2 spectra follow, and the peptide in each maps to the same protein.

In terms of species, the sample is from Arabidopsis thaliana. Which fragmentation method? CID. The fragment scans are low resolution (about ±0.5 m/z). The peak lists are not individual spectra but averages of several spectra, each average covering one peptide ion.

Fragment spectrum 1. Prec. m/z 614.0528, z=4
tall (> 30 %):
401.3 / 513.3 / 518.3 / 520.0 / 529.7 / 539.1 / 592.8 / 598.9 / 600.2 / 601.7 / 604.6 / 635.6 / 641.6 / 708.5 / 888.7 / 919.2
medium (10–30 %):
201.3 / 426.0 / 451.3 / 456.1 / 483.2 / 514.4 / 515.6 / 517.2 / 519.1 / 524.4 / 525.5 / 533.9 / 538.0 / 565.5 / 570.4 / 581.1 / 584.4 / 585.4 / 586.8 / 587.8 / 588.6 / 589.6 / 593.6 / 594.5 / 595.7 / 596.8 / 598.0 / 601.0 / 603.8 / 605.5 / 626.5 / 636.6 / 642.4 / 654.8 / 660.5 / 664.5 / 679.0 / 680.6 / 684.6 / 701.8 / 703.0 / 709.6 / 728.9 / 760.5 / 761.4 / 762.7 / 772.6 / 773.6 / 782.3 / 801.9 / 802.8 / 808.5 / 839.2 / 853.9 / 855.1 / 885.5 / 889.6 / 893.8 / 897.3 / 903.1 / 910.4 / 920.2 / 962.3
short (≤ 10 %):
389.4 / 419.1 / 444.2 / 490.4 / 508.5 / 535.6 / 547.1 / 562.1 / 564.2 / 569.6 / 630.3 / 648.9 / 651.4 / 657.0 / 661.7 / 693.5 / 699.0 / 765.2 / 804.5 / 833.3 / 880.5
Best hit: (+304.21)-NVVC(+57.02)NFTEGAM(+15.99)YSFPQIR
Assignment confidence: firm
Next best: none found
Fragment ions:
513.3 y4
660.5 y5 +F
708.5 y12^2+
839.2 y14^2+ +NF
919.2 y15^2+ +C(+57.02)
518.3 b2 +(+304.21)-NV
699.0 b10^2+
853.9 b12^2+ +M(+15.99)Y
514.4 y4 M+1
519.1 b2 M+1
661.7 y5 M+1

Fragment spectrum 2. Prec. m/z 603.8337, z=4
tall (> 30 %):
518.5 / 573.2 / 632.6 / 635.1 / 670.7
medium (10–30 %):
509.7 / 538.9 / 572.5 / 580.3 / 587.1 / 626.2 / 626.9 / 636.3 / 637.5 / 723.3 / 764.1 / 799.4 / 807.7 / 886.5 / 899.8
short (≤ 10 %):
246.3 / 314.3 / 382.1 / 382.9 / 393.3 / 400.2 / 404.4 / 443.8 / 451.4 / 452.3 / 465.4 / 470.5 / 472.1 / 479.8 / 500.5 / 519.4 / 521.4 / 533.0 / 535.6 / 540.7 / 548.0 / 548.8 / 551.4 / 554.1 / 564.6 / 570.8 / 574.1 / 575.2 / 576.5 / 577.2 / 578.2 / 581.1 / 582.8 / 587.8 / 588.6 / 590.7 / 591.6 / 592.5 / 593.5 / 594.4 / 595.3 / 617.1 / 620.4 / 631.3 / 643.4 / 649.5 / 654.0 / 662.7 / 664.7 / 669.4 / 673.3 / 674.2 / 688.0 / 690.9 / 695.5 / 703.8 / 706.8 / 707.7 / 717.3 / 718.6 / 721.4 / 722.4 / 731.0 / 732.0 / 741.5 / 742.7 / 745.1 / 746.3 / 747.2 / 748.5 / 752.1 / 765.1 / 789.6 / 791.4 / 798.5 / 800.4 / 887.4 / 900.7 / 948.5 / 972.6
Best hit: (+304.21)-VNPPK(+304.21)PGDISYDQFAR
Assignment confidence: firm
Next best: none found
Fragment ions:
246.3 y2 +AR
393.3 y3 +F
521.4 y4 +Q
799.4 y6 +YD
886.5 y7 +S
635.1 y11^2+
899.8 y13^2+ +PK(+304.21)
632.6 y14^3+ +P
670.7 y15^3+ +N
404.4 b1 +(+304.21)-V
518.5 b2 +N
573.2 b5^2+ +PPK(+304.21)
707.7 b8^2+ +PGD
764.1 b9^2+ +I
807.7 b10^2+ +S
519.4 b2 M+1
800.4 y6 M+1
887.4 y7 M+1

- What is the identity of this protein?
  Glutamate--glyoxylate aminotransferase 1 (GGAT1, Q9LR30).

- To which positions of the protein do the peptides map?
  VNPPKPGDISYDQFAR (339-354), NVVCNFTEGAMYSFPQIR (379-396).

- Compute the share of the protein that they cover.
  Coverage by residue: 34 of 481 (7%).